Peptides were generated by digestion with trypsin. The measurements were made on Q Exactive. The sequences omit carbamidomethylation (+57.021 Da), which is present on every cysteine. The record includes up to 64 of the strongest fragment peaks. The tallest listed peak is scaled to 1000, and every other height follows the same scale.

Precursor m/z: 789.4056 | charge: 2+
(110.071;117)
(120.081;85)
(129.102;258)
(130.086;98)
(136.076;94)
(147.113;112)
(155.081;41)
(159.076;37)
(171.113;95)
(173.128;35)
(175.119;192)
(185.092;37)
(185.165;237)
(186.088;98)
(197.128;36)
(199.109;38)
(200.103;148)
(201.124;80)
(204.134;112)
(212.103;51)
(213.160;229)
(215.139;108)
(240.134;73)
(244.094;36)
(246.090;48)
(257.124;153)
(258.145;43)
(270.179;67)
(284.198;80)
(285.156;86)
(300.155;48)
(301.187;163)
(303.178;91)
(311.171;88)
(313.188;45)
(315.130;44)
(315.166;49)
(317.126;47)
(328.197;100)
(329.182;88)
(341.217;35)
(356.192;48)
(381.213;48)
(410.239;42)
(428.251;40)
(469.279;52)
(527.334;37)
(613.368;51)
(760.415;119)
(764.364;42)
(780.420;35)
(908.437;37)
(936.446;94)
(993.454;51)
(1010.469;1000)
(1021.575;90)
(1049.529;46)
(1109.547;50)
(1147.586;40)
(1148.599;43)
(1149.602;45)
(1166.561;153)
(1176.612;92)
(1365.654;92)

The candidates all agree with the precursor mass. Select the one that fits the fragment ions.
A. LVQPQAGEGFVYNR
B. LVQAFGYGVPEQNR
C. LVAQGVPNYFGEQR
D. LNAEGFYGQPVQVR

C, which is LVAQGVPNYFGEQR.

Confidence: almost certain, 99%
Marked peaks: {"imm. F": 120.08, "imm. Y": 136.08, "y1": 175.12, "a2": 185.17, "b2": 213.16, "int(AQG)": 257.12, "b3": 284.20, "int(QGV)": 285.16, "y2": 303.18, "int(VPN)": 311.17, "int(GEQ)": 315.13, "int(VAQG)": 356.19, "b5": 469.28, "y8-NH3": 993.45, "y8": 1010.47, "y9": 1109.55, "y10": 1166.56, "y12": 1365.65}